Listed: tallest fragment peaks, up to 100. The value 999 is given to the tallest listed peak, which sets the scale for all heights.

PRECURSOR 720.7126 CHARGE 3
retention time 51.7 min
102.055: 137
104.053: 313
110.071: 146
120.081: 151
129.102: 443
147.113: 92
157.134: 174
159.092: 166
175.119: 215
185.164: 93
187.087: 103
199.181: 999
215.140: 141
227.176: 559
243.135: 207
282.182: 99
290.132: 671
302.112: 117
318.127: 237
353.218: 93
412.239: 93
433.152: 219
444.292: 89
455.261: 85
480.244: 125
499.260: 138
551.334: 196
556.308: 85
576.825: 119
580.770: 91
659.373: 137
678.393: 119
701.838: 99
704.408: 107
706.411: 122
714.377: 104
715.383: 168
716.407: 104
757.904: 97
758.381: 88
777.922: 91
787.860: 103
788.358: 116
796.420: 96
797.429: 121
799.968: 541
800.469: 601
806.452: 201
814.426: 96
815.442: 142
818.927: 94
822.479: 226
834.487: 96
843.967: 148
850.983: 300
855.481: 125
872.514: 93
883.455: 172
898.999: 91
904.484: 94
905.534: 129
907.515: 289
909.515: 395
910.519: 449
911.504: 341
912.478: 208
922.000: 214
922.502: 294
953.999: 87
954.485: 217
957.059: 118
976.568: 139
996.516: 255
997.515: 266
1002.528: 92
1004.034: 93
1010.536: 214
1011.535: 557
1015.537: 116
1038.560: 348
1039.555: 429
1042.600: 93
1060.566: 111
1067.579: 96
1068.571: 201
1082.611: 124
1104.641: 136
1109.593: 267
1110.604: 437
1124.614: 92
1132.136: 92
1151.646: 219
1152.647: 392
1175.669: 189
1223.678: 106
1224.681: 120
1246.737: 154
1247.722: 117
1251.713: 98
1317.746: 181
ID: MWDEPALAAAQAAKLLGFEK (confident)
Modified residues: none | Bonds covered: 12 of 19 | From protein: Aspartyl/glutamyl-tRNA(Asn/Gln) amidotransferase subunit B (gatB, B2UMA7) | Taxon: Akkermansia muciniphila | Order taken from the database: M1-W2, P5-L7, A13-K14, G17-E19
Fragment annotation: y1 (147.113), y4 (480.244), y6 (706.411), y8 (905.534), y9 (976.568), y10 (1104.641), y11 (1175.669), y12 (1246.737), y13 (1317.746), y13++ (659.373), y16++ (799.968), y18++ (922.000), b2 (318.127), b3 (433.152), y1-H2O (129.102), y17-H2O++ (855.481), a2 (290.132), internal-PAL (282.182), internal-PALA (353.218), immonium E (102.055), immonium M (104.053), immonium F (120.081), immonium W (159.092), y16++ iso1 (800.469), y18++ iso1 (922.502)
Another precursor seems to contribute: ILITVERDPANLPWKDLGVDVVLESTGLFTKR, charge 5, m/z 719.80; its peaks: y1 (175.119), b2 (227.176), y7 (822.479), y8 (909.515), y9 (1038.560), y10 (1151.646)

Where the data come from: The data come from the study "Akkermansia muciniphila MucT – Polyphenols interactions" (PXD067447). Species of origin: Akkermansia muciniphila ATCC BAA-835. Cell pellets lysed by sonication in Tris buffer, proteins reduced, alkylated and trypsin digested; peptides analysed by nanoLC-MS/MS on an nLC1000 with an Orbitrap Exploris 480. Conditions of this sample: strain: MucT (ATCC BAA-835); material: cells; medium: basal medium; treatment: vehicle control; time: 12 h. Protein digestion was performed with trypsin. Mass spectrometer Orbitrap Exploris 480, fragmentation HCD.